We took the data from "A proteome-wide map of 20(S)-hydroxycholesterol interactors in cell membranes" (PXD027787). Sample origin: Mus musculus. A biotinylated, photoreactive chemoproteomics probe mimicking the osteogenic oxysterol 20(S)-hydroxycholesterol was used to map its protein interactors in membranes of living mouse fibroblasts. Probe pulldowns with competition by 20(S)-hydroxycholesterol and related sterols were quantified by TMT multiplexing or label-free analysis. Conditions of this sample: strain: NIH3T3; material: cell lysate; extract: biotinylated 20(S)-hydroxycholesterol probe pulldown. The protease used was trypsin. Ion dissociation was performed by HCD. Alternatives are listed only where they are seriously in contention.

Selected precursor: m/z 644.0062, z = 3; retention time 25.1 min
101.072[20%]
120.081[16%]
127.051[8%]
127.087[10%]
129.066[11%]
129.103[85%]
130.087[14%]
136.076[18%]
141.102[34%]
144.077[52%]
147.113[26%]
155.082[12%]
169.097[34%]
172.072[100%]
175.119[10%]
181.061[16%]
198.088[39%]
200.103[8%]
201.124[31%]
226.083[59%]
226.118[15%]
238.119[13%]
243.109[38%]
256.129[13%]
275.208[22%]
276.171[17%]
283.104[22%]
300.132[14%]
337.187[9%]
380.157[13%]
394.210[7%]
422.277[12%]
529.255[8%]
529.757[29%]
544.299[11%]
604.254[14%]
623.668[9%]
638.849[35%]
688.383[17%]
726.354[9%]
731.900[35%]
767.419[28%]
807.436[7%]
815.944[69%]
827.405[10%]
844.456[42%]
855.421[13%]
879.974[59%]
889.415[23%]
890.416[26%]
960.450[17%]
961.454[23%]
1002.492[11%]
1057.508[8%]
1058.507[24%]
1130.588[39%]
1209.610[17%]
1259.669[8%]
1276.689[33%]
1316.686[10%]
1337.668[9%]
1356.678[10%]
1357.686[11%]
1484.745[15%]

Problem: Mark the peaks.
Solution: y1 at 147.11, y2 at 275.21, y3 at 422.28, y10 at 1276.69, y10^2+ at 638.85, y11^2+ at 688.38, y12^2+ at 731.90, y13^2+ at 767.42, y14^2+ at 815.94, y14^3+ at 544.30, y15^2+ at 844.46, y16^2+ at 879.97, b1 at 172.07, b2 at 243.11, b3 at 300.13, y1-H2O at 129.10, y1-NH3 at 130.09, y10-NH3 at 1259.67, y14-NH3^2+ at 807.44, b2-NH3 at 226.08, b3-NH3 at 283.10, b4-NH3 at 380.16, a1 at 144.08, int. GP-CO at 127.09, int. AG at 129.07, int. PA-CO at 141.10, int. GP at 155.08, int. PA at 169.10, int. AGP at 226.12, int. PAS-H2O at 238.12, int. PAS at 256.13, int. FK at 276.17, Q immonium at 101.07, F immonium at 120.08

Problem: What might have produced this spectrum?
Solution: {"[Carbamyl]-QAGPASVPLRTEEEFKK": 0.85}